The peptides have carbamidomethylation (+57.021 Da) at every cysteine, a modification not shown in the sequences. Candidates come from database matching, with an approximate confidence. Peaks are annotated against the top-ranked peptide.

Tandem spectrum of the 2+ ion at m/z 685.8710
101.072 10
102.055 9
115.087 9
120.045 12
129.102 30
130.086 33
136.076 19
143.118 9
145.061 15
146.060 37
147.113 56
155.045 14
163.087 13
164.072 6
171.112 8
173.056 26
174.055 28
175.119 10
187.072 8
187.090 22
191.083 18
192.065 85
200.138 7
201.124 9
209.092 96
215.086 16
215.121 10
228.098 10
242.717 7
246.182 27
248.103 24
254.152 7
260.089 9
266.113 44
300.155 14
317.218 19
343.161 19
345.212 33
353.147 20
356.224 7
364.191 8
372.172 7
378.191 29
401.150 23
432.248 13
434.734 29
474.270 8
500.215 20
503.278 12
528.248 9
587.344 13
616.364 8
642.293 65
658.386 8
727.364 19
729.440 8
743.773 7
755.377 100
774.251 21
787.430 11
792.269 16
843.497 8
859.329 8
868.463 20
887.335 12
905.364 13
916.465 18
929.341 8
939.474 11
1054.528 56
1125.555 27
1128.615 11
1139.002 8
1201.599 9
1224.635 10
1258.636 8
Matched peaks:
ion	m/z
y1	147.113
y2	246.182
y3	317.218
y4	432.248
y5	503.278
y6	616.364
y7	729.440
y8	843.497
b5	528.248
b6	642.293
b7	755.377
b8	868.463
b10	1054.528
b11	1125.555
b12	1224.635
y1-H2O	129.102
y1-NH3	130.086
y7-H2O²⁺	356.224
int LAD	300.155
Proposed sequence: M[Oxidation]LE[Dehydrated]GVNILADAVK
Conf.: 0.75
Measured neutral mass: 1369.727 Da

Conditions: Species in the dataset: Vibrio anguillarum and Elsinorevirus NO16. The sample: material: SDS-PAGE gel band (60 kDa) of purified phage preparation; extract: in-gel trypsin digestion. Proteolytic enzyme: trypsin. Which instrument and fragmentation? Orbitrap Exploris 240 and HCD.